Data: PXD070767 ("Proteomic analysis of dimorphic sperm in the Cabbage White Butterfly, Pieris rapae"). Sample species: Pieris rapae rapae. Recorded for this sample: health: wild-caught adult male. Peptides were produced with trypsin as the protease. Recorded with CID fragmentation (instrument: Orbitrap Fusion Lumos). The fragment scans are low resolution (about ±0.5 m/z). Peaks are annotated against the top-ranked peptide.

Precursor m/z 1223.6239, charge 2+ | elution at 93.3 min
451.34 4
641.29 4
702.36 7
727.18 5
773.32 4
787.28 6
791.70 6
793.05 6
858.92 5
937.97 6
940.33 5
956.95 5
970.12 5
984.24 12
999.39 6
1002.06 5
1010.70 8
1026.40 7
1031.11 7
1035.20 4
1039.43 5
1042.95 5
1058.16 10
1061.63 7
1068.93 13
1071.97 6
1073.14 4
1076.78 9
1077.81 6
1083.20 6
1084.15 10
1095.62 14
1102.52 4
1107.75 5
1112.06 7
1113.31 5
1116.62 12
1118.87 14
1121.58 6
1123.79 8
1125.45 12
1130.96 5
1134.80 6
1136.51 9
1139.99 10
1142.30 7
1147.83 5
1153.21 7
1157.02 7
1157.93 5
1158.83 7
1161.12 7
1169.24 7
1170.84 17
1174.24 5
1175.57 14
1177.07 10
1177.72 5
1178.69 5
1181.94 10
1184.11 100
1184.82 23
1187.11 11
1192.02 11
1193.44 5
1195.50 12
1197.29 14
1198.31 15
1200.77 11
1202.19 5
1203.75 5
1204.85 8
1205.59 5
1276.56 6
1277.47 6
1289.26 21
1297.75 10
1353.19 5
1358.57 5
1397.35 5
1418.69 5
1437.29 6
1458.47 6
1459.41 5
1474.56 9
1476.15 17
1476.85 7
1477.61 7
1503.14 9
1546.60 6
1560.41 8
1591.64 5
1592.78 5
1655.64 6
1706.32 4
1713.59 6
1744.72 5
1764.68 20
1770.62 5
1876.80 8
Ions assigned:
702.36 y8
773.32 y9
1039.43 b10-H2O
1170.84 b11
1276.56 y13
1476.85 y15
1655.64 b15-H2O
1744.72 b16
1876.80 y19
Interpretation: LIVN(deam)EIGDDSIEC(cam)TIATGGVIGAK
Probability correct: 40%
Observed mass: 2445.233 Da